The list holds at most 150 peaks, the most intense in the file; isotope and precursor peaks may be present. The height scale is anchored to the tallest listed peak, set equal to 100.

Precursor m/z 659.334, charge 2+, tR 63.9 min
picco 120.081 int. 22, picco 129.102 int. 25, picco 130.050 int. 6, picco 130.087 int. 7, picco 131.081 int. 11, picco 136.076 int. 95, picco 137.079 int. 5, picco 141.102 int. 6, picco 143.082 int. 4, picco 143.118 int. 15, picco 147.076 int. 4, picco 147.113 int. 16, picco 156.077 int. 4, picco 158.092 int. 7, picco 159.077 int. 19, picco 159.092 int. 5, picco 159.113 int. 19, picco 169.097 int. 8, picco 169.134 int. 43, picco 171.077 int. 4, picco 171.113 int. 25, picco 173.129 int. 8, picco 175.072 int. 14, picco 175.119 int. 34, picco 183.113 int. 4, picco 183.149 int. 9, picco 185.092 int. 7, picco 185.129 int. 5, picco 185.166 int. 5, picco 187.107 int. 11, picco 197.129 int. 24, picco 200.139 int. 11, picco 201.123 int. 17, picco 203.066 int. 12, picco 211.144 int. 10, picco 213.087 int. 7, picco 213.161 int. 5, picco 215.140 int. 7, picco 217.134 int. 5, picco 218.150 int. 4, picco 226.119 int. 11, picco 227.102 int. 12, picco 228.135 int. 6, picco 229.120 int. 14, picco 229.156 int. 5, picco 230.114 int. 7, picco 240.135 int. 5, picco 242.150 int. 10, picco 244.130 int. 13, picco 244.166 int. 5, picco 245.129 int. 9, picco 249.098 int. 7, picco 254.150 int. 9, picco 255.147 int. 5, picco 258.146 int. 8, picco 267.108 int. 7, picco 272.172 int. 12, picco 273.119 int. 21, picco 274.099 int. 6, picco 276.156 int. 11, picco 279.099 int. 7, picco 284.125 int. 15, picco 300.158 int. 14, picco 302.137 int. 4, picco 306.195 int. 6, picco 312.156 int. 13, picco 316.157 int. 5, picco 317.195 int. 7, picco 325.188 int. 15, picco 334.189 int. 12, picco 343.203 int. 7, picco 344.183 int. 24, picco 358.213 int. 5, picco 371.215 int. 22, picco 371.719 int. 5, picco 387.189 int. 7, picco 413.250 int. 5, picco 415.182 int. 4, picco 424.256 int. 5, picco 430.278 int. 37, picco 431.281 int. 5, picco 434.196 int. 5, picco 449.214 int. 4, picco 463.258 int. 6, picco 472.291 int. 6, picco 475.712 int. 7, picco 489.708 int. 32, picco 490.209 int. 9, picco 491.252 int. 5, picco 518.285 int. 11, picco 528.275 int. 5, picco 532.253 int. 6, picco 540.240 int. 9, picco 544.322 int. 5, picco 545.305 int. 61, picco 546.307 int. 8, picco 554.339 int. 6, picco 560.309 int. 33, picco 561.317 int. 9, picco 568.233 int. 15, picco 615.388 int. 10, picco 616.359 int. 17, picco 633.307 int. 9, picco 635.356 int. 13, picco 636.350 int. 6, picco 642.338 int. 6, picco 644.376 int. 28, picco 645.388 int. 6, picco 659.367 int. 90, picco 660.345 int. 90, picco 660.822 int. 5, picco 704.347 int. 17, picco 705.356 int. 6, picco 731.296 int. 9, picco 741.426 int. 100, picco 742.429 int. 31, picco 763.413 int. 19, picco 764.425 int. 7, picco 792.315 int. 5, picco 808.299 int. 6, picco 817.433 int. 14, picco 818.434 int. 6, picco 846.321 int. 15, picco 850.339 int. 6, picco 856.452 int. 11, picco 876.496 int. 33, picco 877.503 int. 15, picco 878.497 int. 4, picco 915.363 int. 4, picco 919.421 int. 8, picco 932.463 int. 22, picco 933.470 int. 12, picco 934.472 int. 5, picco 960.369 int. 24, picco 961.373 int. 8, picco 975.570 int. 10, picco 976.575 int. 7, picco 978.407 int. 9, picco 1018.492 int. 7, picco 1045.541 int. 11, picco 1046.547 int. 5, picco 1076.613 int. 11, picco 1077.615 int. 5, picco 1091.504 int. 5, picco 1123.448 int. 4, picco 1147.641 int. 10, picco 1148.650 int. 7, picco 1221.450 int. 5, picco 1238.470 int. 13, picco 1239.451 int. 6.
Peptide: TGNLDLADLEEK 0.90
Intensity explained: 13%
Bonds covered: 9 of 11
Source protein: Glycine cleavage system P protein (GCV2, A0ABP0CST8)
Measured neutral mass: 1316.653 Da
Order taken from the database: T1-G2, L9-E10
Matched peaks: 147.113 -> y1, 276.156 -> y2, 518.285 -> y4, 633.307 -> y5, 704.347 -> y6, 817.433 -> y7, 932.463 -> y8, 1045.541 -> y9, 159.077 -> b2, 273.119 -> b3, 129.102 -> y1-H2O, 130.087 -> y1-NH3, 258.146 -> y2-H2O, 387.189 -> y3-H2O, 131.081 -> a2, 245.129 -> a3, 705.356 -> y6 isotope, 818.434 -> y7 isotope, 933.470 -> y8 isotope, 934.472 -> y8 2nd isotope, 1046.547 -> y9 isotope
Likely co-fragmented peptide: DSVEHYDNYDPVDLAAR, charge 3, m/z 660.30; its peaks: 175.119 -> y1, 203.066 -> b2, 302.137 -> b3, 317.195 -> y3, 430.278 -> y4, 545.305 -> y5, 568.233 -> b5, 644.376 -> y6, 731.296 -> b6, 741.426 -> y7, 856.452 -> y8, 960.369 -> b8, 1238.470 -> b10

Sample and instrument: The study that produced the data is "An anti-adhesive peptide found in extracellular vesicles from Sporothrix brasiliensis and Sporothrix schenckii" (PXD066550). The sample was prepared from Sporothrix sp. The proteins were cleaved with trypsin. Peptides were fragmented with HCD and the spectra were recorded on Orbitrap Exploris 480.